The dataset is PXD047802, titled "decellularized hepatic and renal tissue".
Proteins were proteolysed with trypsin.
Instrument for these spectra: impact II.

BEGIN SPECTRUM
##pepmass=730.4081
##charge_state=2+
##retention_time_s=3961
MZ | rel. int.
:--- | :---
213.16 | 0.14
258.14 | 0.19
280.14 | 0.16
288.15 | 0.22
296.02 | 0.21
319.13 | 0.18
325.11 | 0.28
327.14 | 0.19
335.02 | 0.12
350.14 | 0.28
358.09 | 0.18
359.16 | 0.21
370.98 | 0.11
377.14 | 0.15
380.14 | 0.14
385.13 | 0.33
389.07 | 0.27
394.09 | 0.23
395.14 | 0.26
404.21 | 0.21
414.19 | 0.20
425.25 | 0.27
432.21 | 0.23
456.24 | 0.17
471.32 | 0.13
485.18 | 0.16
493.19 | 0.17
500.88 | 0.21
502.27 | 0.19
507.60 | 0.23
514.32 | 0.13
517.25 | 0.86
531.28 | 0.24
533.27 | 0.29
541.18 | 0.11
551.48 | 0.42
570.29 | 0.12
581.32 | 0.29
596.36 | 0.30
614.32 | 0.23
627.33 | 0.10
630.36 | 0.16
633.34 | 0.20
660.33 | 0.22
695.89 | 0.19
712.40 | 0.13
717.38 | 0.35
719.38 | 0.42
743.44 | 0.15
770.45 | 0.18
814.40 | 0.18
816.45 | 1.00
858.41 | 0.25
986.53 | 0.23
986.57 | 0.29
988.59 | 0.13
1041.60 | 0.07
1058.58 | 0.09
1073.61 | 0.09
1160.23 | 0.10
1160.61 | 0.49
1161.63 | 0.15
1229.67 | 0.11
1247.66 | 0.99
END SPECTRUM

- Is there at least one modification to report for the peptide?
  The answer is no.

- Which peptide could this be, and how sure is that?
  VISSSGIVSLGIGDR
ID confidence: very strong

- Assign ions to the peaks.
  630.36  y6
717.38  y7
816.45  y8
986.57  y10
1073.61  y11
1160.61  y12
1247.66  y13
213.16  b2
531.28  b6
743.44  b8
1229.67  y13-H2O
258.14  int. SGI
288.15  int. ISS
319.13  int. SSSG

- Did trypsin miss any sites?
  It has none.

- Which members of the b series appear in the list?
  b2, b6 and b8.

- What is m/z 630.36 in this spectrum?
  Peak at m/z 630.36, assigned y6: the last 6 residues (LGIGDR), charge 1+.